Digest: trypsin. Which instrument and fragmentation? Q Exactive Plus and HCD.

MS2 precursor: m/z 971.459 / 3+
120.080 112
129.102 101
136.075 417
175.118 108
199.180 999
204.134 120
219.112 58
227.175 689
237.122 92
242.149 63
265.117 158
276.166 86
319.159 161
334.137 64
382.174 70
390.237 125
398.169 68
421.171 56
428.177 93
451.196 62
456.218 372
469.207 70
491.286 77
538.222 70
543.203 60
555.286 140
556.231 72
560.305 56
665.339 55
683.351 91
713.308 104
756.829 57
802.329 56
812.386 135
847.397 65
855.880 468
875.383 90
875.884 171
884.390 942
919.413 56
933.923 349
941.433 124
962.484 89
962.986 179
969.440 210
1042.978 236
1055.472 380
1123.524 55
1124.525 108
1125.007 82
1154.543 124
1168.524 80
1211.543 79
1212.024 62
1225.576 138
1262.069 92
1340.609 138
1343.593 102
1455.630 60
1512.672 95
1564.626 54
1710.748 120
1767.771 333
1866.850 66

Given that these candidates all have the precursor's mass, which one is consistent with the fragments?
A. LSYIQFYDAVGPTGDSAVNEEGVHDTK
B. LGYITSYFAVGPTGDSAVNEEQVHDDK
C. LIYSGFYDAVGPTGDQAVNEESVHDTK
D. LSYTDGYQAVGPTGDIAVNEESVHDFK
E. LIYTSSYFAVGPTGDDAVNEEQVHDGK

Option E: LIYTSSYFAVGPTGDDAVNEEQVHDGK. b and y ions matched: 1 for A, 0 for B, 4 for C, 0 for D and 27 for E.

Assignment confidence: confident, 99%
Assignments: 120.080 (imm F), 129.102 (y1-H2O), 136.075 (imm Y), 199.180 (a2), 204.134 (y2), 219.112 (int. FA), 227.175 (b2), 237.122 (int. YT-CO), 265.117 (int. YT), 319.159 (y3), 382.174 (int. YFA), 390.237 (b3), 398.169 (int. SYF), 456.218 (y4), 469.207 (int. SYFA), 491.286 (b4), 555.286 (y5), 560.305 (b5-H2O), 683.351 (y6), 756.829 (y14(2+)), 812.386 (y7), 855.880 (y16(2+)), 875.383 (y17-H2O(2+)), 875.884 (y17-NH3(2+)), 884.390 (y17(2+)), 933.923 (y18(2+)), 941.433 (y8), 969.440 (y19(2+)), 1042.978 (y20(2+)), 1055.472 (y9), 1154.543 (y10), 1211.543 (y23(2+)), 1225.576 (y11), 1262.069 (y24(2+)), 1340.609 (y12), 1343.593 (y25(2+)), 1455.630 (y13), 1710.748 (y16), 1767.771 (y17), 1866.850 (y18)